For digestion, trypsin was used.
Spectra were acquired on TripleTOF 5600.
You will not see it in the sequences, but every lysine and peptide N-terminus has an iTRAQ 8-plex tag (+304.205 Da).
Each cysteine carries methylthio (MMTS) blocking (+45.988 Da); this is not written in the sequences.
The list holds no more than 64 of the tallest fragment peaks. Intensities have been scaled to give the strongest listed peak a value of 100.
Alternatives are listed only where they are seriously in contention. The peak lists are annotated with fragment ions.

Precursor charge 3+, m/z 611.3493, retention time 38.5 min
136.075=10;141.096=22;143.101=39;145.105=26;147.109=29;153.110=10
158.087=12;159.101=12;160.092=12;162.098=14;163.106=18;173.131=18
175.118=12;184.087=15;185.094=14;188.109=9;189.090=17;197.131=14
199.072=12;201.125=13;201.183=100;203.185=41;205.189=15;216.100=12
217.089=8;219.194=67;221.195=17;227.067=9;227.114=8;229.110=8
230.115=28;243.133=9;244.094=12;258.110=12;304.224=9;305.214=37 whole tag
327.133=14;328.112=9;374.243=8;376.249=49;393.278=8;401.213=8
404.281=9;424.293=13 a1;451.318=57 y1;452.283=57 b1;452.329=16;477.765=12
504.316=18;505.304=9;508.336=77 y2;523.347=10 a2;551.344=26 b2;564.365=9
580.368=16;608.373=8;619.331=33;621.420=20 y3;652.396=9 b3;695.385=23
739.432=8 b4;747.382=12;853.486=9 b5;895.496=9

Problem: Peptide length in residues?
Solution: It has 11 residues.

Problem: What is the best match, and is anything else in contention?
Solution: FVTSNTQELGK
Match confidence: very high, 99%

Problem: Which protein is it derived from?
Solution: Serrate RNA effector molecule homolog (SRRT, Q9BXP5), residues 700 to 710.

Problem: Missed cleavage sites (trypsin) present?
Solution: No.

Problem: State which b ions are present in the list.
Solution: b1, b2, b3, b4 and b5.